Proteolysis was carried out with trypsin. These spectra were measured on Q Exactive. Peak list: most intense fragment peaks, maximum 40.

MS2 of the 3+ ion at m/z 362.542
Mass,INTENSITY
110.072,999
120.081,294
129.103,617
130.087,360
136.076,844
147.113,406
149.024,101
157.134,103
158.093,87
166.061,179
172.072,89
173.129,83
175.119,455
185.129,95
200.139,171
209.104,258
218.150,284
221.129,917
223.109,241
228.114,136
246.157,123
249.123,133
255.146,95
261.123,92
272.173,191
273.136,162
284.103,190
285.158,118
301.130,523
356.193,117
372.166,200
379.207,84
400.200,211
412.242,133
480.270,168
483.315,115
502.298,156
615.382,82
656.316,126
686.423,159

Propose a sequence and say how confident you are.
VYHALGNIAK (0.99)

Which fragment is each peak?
ion	m/z
immonium H	110.072
y1-H2O	129.103
y1-NH3	130.087
immonium Y	136.076
y1	147.113
y2-H2O	200.139
y2	218.150
int LGN	285.158
int ALGN	356.193
int YHA	372.166
int HALG	379.207
b3	400.200
y8++	412.242
y5	502.298
y6	615.382
y7	686.423

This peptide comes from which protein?
26S proteasome non-ATPase regulatory subunit 11 (rpn-6, Q1K564), residues 177 to 186.